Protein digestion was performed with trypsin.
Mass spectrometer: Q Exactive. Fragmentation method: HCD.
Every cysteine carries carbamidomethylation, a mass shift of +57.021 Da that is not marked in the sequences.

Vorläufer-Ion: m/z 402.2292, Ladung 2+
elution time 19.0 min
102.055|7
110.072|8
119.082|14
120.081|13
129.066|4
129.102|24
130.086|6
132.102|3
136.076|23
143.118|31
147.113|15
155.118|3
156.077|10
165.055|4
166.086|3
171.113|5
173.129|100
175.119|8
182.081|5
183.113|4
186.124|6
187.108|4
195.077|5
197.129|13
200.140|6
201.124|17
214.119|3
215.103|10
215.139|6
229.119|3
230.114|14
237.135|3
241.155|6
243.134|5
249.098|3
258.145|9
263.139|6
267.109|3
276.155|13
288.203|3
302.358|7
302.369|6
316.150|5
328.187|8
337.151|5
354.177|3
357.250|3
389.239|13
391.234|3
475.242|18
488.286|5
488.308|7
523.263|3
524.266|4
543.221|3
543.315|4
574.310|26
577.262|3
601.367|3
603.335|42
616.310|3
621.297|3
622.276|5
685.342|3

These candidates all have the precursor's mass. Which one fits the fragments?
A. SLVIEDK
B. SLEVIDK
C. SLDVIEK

Option C: SLDVIEK. b and y ions matched in the spectrum: 3 for A, 3 for B and 7 for C.

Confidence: firm, 99%
Fragment assignments: [(147.113, "y1"), (276.155, "y2"), (389.239, "y3"), (488.308, "y4"), (603.335, "y5"), (201.124, "b2"), (316.150, "b3"), (129.102, "y1-18"), (130.086, "y1-17"), (258.145, "y2-18"), (183.113, "b2-18"), (173.129, "a2"), (328.187, "int(LDV)"), (102.055, "imm(E)")]